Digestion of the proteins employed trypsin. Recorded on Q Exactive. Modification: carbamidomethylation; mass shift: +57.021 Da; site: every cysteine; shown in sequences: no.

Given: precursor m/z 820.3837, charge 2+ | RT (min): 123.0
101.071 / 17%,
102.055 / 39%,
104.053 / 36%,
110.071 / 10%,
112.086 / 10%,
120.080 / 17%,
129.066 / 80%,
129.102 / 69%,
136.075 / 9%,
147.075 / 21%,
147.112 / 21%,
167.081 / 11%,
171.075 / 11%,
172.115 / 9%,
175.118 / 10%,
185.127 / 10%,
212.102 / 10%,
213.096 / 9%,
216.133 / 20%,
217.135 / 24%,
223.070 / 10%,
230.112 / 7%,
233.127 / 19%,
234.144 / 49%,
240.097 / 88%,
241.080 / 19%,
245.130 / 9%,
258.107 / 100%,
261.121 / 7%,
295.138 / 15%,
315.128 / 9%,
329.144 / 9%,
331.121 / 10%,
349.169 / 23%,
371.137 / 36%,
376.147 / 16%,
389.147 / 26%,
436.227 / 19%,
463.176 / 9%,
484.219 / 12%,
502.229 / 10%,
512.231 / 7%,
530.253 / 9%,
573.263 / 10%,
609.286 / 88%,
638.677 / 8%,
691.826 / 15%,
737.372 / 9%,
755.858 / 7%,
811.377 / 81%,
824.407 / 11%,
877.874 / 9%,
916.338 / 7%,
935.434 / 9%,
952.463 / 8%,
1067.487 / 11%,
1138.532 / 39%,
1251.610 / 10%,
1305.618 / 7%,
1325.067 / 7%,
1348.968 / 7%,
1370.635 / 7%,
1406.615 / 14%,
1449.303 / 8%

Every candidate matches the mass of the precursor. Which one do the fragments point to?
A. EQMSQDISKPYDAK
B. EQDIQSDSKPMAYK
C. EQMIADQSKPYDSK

C = EQMIADQSKPYDSK. A count of matched b and y ions gives 6 for A, 4 for B and 18 for C.

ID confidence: 99%
Peak identities: 101.071: Imm-Q, 102.055: a1, 104.053: Imm-M, 129.102: y1-H2O, 136.075: Imm-Y, 147.112: y1, 185.127: int. IA, 216.133: y2-H2O, 217.135: int. MI-CO, 230.112: a2, 233.127: int. PY-CO, 234.144: y2, 240.097: b2-H2O, 241.080: b2-NH3, 245.130: int. MI, 258.107: b2, 261.121: int. PY, 315.128: int. ADQ, 331.121: int. DQS, 349.169: y3, 371.137: b3-H2O, 376.147: int. PYD, 389.147: b3, 463.176: int. PYDS, 484.219: b4-H2O, 502.229: b4, 512.231: y4, 573.263: b5, 609.286: y5, 691.826: y12^2, 737.372: y6, 755.858: y13^2, 811.377: prec-H2O^2, 824.407: y7, 935.434: y8-NH3, 952.463: y8, 1067.487: y9, 1138.532: y10, 1251.610: y11, 1406.615: b12